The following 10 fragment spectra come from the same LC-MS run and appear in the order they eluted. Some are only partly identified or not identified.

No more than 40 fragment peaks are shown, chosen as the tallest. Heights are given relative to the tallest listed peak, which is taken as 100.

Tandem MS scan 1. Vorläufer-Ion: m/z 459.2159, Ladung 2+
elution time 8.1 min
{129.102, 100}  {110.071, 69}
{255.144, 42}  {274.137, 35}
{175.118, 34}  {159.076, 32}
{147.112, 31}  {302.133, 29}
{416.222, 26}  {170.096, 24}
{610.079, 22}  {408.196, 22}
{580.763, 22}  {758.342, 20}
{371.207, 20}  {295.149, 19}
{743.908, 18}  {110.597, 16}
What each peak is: none made
Proposed sequence: not identified

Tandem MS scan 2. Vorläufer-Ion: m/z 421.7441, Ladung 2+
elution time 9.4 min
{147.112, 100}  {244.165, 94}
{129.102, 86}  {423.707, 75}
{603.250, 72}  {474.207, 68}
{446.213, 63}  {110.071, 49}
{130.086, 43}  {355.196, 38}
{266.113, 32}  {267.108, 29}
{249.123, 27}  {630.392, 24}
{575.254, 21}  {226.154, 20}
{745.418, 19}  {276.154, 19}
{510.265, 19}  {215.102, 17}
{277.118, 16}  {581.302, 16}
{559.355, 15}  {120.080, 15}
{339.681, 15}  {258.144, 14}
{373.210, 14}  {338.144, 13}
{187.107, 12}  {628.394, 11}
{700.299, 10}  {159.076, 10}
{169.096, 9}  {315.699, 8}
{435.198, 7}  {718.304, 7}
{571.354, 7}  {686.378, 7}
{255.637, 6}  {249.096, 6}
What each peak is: none made
Proposed sequence: unidentified

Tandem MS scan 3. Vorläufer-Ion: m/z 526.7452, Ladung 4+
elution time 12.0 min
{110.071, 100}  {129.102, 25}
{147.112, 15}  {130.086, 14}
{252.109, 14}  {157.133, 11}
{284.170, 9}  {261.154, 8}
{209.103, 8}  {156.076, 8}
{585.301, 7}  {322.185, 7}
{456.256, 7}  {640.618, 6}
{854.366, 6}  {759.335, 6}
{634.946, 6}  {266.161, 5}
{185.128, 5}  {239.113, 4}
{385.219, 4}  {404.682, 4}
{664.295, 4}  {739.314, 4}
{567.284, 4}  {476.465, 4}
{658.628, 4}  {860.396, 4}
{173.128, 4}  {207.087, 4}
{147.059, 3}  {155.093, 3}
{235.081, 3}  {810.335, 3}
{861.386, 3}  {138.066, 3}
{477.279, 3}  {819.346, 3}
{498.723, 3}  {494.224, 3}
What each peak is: none made
Proposed sequence: no confident match

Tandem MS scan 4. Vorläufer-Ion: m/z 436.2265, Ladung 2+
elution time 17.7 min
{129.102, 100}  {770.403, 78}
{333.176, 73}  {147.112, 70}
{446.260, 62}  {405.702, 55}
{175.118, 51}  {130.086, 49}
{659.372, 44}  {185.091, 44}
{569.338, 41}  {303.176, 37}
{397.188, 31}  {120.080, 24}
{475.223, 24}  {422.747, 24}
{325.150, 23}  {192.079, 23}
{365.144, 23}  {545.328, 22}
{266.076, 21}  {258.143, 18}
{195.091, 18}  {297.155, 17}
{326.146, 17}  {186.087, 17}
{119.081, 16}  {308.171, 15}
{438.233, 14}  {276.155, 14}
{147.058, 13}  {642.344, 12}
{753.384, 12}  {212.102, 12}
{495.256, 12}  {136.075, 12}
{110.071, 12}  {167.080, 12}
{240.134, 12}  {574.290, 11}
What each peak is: none made
Proposed sequence: no peptide assigned

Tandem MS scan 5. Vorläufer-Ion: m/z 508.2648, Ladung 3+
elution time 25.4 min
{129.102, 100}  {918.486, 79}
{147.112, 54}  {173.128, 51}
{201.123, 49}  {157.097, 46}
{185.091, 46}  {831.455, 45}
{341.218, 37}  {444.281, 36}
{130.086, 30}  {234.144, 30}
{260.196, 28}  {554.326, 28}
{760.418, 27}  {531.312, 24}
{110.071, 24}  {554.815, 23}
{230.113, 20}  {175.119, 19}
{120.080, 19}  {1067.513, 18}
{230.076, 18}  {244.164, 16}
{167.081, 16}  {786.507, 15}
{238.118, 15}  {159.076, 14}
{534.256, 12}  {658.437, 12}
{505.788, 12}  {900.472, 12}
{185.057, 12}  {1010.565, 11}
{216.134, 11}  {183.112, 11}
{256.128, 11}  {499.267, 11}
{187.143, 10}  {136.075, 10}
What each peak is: none made
Proposed sequence: no peptide assigned

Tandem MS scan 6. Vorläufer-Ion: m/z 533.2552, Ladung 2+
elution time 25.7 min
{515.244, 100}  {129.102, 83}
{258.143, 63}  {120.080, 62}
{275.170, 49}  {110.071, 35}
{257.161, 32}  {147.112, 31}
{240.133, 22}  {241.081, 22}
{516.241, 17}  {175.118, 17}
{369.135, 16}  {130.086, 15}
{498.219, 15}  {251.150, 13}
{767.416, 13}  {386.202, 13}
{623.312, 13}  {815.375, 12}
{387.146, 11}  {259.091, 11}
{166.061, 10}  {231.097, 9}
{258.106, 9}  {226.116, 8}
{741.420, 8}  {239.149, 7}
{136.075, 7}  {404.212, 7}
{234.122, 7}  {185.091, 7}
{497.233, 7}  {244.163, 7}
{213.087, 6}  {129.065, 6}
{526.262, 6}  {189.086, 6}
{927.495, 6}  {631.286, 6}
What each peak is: none made
Proposed sequence: unidentified

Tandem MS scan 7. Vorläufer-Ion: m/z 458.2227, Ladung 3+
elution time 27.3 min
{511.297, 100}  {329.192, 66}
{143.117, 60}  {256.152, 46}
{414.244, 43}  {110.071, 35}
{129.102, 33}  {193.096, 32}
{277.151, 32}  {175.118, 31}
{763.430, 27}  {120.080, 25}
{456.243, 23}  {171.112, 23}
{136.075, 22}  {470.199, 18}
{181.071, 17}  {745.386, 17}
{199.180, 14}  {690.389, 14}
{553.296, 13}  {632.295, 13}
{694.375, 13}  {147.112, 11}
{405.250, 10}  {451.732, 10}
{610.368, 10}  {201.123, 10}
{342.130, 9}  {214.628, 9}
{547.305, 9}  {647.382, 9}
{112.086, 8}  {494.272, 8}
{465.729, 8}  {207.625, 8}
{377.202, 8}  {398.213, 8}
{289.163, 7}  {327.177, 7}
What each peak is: none made
Proposed sequence: no peptide assigned
A peptide near this m/z would explain some peaks: KETPPPLVPPAAR/3 at m/z 458.27, with 175.12 = y1; 414.24 = y4; 456.24 = b4; 511.30 = y5; 553.30 = b5; 610.37 = y6; 763.43 = b7

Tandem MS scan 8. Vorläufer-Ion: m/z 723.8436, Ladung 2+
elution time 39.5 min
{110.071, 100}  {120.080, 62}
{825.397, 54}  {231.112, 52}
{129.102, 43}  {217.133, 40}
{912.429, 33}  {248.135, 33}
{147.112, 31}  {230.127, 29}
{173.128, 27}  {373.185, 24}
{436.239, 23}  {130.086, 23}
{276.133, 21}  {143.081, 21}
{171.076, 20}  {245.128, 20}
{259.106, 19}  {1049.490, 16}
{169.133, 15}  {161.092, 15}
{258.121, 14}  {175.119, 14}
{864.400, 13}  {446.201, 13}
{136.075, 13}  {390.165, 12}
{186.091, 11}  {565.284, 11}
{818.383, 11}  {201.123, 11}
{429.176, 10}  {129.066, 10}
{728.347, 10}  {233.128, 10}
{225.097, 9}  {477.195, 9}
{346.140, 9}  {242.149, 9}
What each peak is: none made
Proposed sequence: unassigned

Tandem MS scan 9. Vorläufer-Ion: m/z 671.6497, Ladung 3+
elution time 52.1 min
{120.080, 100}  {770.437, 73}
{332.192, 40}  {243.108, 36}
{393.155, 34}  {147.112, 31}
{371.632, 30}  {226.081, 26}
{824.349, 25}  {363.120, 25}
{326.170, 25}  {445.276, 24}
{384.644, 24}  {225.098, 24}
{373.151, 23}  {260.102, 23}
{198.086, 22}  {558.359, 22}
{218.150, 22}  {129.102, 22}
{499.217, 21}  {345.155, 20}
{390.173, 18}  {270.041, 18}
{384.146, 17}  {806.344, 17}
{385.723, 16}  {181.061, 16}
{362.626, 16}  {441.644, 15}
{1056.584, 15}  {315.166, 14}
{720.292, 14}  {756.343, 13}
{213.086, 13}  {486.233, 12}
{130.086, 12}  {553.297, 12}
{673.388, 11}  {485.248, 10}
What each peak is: none made
Proposed sequence: no reliable match

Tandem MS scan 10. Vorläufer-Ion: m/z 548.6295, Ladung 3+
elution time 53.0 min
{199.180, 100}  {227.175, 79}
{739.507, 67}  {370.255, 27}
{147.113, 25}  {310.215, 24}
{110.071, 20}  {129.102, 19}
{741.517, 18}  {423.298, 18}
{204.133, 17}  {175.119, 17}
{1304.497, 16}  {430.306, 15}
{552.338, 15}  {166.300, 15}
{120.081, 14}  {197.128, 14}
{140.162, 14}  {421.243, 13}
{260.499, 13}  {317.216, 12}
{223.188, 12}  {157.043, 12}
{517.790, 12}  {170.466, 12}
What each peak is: none made
Proposed sequence: no confident match

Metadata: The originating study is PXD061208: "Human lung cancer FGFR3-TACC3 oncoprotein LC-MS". Source organism: Homo sapiens. The study looks for interaction partners that may mediate oncogenesis driven by the FGFR3-TACC3 fusion in lung cancer. FLAG immunoprecipitates from A549 cells expressing FGFR3 or one of two FGFR3-TACC3 fusion variants (FTS, FTL) were analysed by label-free quantitative proteomics. Sample conditions: strain: A549; material: cell lysate immunoprecipitate; genotype: FGFR3 overexpression; extract: anti-FLAG immunoprecipitation. Protease for the digest: trypsin. Fragmentation: HCD; instrument: Orbitrap Exploris 480.